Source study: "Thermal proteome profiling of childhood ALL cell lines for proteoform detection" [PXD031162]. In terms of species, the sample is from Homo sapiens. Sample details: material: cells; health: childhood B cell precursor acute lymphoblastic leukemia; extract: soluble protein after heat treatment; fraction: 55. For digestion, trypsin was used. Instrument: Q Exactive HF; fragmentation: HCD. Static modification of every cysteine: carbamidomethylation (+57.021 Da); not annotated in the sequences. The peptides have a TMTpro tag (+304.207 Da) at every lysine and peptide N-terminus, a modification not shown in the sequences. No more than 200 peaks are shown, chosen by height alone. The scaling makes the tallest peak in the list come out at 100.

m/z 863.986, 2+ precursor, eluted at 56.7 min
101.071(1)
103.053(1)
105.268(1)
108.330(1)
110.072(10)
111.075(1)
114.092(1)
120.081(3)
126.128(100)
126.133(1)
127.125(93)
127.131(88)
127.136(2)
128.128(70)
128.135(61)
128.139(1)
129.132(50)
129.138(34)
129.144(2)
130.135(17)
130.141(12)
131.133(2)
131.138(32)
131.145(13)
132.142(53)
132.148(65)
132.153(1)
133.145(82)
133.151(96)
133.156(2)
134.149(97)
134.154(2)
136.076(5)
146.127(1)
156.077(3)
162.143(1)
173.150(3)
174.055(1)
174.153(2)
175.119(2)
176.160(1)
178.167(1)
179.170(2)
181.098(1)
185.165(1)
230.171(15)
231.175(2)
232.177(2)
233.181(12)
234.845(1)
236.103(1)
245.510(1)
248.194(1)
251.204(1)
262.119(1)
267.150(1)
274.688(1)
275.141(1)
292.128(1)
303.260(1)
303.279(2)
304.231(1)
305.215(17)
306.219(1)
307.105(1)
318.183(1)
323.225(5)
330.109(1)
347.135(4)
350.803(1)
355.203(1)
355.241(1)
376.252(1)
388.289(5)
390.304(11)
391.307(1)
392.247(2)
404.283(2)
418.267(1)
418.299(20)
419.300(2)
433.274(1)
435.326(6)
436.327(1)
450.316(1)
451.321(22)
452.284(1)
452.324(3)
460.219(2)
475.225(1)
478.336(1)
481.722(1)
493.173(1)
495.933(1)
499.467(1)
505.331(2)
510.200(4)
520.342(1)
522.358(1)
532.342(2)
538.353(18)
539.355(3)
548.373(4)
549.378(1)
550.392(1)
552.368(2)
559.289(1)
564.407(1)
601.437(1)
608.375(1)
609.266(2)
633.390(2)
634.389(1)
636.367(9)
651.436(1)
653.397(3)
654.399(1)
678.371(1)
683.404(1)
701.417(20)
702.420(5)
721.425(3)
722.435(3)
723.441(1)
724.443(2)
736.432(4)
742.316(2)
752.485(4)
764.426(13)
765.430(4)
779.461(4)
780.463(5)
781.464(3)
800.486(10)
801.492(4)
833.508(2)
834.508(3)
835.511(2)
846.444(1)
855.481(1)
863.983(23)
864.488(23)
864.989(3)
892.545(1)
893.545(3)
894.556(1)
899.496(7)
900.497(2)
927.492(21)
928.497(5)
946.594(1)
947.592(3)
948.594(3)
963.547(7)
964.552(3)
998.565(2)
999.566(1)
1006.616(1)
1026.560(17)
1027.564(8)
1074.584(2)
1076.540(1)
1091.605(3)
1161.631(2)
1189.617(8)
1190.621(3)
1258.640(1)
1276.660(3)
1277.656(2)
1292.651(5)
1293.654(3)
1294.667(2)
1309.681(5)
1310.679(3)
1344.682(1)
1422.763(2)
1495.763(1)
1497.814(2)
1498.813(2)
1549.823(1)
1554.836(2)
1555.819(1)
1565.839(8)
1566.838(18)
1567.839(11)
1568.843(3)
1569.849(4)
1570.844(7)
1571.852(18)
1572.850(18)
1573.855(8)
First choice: IW[+31.9898]QYVYSK
Certainty: 0.90
Alternative assignments: none close
Calculated mass: 1725.9587 Da | Share of listed intensity explained: 82% | Cleavages seen: 7 of 7 | Neutral mass: 1725.957 Da
Marked peaks: 101.071 [Q immonium], 126.128 [tag reporter], 126.133 [tag reporter], 127.125 [tag reporter], 127.131 [tag reporter], 127.136 [tag reporter], 128.128 [tag reporter], 128.135 [tag reporter], 128.139 [tag reporter], 129.132 [tag reporter], 129.138 [tag reporter], 129.144 [tag reporter], 130.135 [tag reporter], 130.141 [tag reporter], 131.133 [tag reporter], 131.138 [tag reporter], 131.145 [tag reporter], 132.142 [tag reporter], 132.148 [tag reporter], 132.153 [tag reporter], 133.145 [tag reporter], 133.151 [tag reporter], 133.156 [tag reporter], 134.149 [tag reporter], 134.154 [tag reporter], 136.076 [Y immonium], 292.128 [internal QY], 305.215 [cleaved tag], 306.219 [cleaved tag isotope], 347.135 [internal W[+31.9898]Q], 390.304 [a1], 391.307 [a1 isotope], 418.299 [b1], 419.300 [b1 isotope], 451.321 [y1], 452.324 [y1 isotope], 510.200 [internal W[+31.9898]QY], 520.342 [y2-H2O], 538.353 [y2], 539.355 [y2 isotope], 608.375 [a2], 609.266 [internal W[+31.9898]QYV], 636.367 [b2], 683.404 [y3-H2O], 701.417 [y3], 702.420 [y3 isotope], 736.432 [a3], 764.426 [b3], 765.430 [b3 isotope], 800.486 [y4], 801.492 [y4 isotope], 855.481 [prec-NH3^2+], 863.983 [prec^2+], 864.488 [prec^2+ isotope], 864.989 [prec^2+ 2nd isotope], 899.496 [a4], 900.497 [a4 isotope], 927.492 [b4], 928.497 [b4 isotope], 963.547 [y5], 964.552 [y5 isotope], 998.565 [a5], 999.566 [a5 isotope], 1026.560 [b5], 1027.564 [b5 isotope], 1074.584 [y6-NH3], 1091.605 [y6], 1161.631 [a6], 1189.617 [b6], 1190.621 [b6 isotope], 1258.640 [b7-H2O], 1276.660 [b7], 1277.656 [b7 isotope], 1292.651 [y7-NH3], 1293.654 [y7-NH3 isotope], 1294.667 [y7-NH3 2nd isotope], 1309.681 [y7], 1310.679 [y7 isotope]